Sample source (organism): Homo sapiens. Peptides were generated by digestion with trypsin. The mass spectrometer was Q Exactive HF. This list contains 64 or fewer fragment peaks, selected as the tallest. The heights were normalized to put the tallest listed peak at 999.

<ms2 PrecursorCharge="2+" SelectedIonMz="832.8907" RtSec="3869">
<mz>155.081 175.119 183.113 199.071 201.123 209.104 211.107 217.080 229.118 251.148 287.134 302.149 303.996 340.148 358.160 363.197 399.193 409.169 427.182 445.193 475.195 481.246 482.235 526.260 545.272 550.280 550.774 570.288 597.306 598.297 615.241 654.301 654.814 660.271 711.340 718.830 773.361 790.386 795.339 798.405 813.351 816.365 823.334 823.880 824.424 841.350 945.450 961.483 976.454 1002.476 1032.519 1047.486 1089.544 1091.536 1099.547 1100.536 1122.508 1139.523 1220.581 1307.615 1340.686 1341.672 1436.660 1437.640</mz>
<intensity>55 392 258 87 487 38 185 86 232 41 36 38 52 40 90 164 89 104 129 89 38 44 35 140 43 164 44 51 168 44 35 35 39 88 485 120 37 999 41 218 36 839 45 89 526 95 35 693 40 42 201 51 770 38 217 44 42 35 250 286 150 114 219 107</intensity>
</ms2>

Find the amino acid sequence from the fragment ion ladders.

Neutral mass 1663.767 Da (precursor m/z 832.8907, 2+).

y series, read from the C-terminus, starting from water plus a proton (19.018):
y1 175.119: +156.101 = R
y3 363.197: +188.078 = possibly G + M, or S + T
y4 526.260: +163.063 = Y
y5 597.306: +71.046 = A
y6 711.340: +114.034 = N
y7 824.424: +113.084 = L/I
y8 961.483: +137.059 = H
y9 1032.519: +71.036 = A
y10 1089.544: +57.025 = G
y11 1220.581: +131.037 = M
y12 1307.615: +87.034 = S
y13 1436.660: +129.045 = E
The whole peptide (MH+) lies 228.11 above the last y ion, matching possibly D + L/I, or E + V

b series, N-terminal end first, starting from the mass of a proton (1.007):
b2 229.118: +228.111 = possibly D + L/I, or E + V, or M + P
b3 358.160: +129.042 = E
b4 445.193: +87.033 = S
b? 841.350: +396.157 = residues left unassigned
b? 1139.523: +298.173 = residues left unassigned

Putting the steps together: [gap 228.111]ESMGAHLNAY[gap 188.078]R. This is not a full sequence. Mass does not tell L from I, so L stands for either.

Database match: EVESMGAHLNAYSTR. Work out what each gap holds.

- EV: calculated 228.111, observed 228.111
- ST: calculated 188.080, observed 188.078
Total: 1663.762 Da calculated, 1663.767 Da from the precursor.

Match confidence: 0.99
Fragment matches: 175.12 -> y1+; 199.07 -> internal ES-H2O; 201.12 -> a2+; 209.10 -> internal AH; 211.11 -> b2-H2O+; 217.08 -> internal ES; 229.12 -> b2+; 251.15 -> internal HL; 340.15 -> b3-H2O+; 358.16 -> b3+; 363.20 -> y3+; 427.18 -> b4-H2O+; 445.19 -> b4+; 481.25 -> y8++; 526.26 -> y4+; 545.27 -> y10++; 597.31 -> y5+; 615.24 -> b6-H2O+; 711.34 -> y6+; 718.83 -> y13++; 813.35 -> a8+; 823.33 -> b8-H2O+; 823.88 -> parent-H2O++; 824.42 -> y7+; 841.35 -> b8+; 961.48 -> y8+; 1032.52 -> y9+; 1089.54 -> y10+; 1139.52 -> b11+; 1220.58 -> y11+; 1307.62 -> y12+; 1436.66 -> y13+